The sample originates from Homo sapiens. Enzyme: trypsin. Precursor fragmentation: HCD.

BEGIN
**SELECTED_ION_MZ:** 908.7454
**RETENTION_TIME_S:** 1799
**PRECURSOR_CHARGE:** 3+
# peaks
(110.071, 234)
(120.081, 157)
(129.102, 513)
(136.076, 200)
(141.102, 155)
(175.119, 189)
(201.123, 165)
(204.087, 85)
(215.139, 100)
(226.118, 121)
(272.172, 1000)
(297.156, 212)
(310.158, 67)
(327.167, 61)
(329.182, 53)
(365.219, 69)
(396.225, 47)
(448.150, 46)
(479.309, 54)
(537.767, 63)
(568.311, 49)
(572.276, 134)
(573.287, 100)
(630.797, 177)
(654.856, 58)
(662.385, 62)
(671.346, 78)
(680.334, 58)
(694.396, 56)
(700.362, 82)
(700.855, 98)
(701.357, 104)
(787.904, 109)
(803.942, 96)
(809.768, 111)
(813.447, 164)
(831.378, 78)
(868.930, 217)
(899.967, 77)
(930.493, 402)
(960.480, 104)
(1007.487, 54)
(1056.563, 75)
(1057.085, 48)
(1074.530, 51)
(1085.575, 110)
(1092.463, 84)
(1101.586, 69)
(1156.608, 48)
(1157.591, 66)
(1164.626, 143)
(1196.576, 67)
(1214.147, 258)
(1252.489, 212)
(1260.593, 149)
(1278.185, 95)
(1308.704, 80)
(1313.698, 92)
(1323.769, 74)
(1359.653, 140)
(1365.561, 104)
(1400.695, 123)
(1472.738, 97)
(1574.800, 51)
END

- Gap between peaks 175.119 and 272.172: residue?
  The residue matching the gap of 97.053 is proline (P), residue mass 97.053.

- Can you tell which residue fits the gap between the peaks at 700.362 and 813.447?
  The gap equals 113.085 and corresponds to leucine or isoleucine (L/I), which has a residue mass of 113.084.

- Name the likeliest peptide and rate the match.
  TAERELLM[Oxidation]NADVIC[Carbamidomethyl]C[Carbamidomethyl]TC[Carbamidomethyl]VGAGDPR
How sure: 99%

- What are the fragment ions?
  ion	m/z
y2	272.17
y11	1252.49
y1	175.12
b11++	630.80
b7	813.45
b11	1260.59
b12	1359.65
y6	572.28
y12	1365.56
b8	960.48
b10++	573.29
b13	1472.74
y10	1092.46
b6	700.36
y8	831.38
y7	671.35
b9++	537.77
y7-H2O++	327.17
b12++	680.33
b9	1074.53
int. M[Oxidation]NAD	448.15